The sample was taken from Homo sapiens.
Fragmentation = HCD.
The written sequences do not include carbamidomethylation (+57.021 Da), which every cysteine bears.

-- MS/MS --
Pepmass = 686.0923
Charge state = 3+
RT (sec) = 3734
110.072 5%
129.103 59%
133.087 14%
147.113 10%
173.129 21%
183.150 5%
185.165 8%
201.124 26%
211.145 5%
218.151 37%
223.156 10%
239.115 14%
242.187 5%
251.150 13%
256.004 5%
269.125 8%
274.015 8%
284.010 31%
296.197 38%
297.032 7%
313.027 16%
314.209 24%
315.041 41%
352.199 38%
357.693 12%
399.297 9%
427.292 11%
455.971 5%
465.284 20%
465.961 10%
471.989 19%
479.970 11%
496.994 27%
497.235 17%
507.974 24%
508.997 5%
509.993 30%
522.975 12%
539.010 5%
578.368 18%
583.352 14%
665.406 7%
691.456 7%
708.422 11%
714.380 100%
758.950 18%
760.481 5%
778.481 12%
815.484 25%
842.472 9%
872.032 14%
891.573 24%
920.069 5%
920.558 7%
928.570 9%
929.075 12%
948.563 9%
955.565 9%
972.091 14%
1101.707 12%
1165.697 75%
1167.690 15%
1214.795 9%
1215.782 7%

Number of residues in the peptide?
Its length is 19 residues.

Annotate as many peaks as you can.
147.113  y1
218.151  y2
714.380  y7
357.693  y7²⁺
842.472  y8
955.565  y9
1165.697  y11
583.352  y11²⁺
708.422  y13²⁺
758.950  y14²⁺
815.484  y15²⁺
872.032  y16²⁺
928.570  y17²⁺
972.091  y18²⁺
201.124  b2
314.209  b3
427.292  b4
778.481  b7
891.573  b8
1101.707  b10
1214.795  b11
920.069  b17²⁺
129.103  y1-H2O
296.197  b3-H2O
760.481  b7-H2O
173.129  a2
399.297  a4
183.150  int LP-CO
211.145  int LP
223.156  int HL-CO
239.115  int TH
242.187  int LK
251.150  int HL
269.125  int PGN
352.199  int LTH
465.284  int LLTH
497.235  int PGNLD
110.072  H immonium
929.075  y17²⁺+i

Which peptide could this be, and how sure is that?
#1 ISLLLTHLPLLKPGNLDAK (0.99)

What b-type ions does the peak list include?
b2, b3, b4, b7, b8, b10, b11 and b17.

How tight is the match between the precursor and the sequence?
m/z calculated: 686.0891. Resulting error: +4.6 ppm.